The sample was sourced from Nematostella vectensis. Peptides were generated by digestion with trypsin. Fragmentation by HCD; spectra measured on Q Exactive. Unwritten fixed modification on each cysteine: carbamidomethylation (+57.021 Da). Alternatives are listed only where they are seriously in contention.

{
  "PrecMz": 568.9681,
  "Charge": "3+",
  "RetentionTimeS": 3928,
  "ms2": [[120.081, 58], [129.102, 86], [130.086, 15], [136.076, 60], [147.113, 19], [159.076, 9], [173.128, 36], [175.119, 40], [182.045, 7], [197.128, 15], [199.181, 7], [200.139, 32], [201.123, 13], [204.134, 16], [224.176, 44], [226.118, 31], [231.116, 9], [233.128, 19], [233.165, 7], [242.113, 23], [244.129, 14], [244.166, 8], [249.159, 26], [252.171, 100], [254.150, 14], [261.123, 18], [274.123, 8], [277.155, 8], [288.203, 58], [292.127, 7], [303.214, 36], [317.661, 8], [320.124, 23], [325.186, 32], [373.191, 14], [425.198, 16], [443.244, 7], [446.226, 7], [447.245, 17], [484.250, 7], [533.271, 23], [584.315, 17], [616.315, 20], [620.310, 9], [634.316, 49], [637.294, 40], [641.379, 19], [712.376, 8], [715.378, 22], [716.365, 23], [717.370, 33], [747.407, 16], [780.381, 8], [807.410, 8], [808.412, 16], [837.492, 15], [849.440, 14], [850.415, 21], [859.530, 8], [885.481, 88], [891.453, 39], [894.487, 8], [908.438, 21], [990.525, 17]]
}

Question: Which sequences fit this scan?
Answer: DKICVVVGSITDDKR
Confidence: almost certain, 99%

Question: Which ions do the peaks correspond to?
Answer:
y1: 175.12
y2: 303.21
y4: 533.27
y5: 634.32
y5 2+: 317.66
y6: 747.41
y8: 891.45
y8 2+: 446.23
y9: 990.53
b2: 244.13
b5: 616.32
b6: 715.38
b2-H2O: 226.12
int(ICV): 373.19

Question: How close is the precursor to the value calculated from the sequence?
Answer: theoretical_mz=568.9698; error=-3.0 ppm.

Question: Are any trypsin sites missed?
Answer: The number of missed sites is 2: after K2 and K14.

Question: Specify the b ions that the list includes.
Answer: b2, b5 and b6.

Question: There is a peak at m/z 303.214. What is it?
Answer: The signal at m/z 303.214 is annotated y2: the last 2 residues (KR), charge 1+.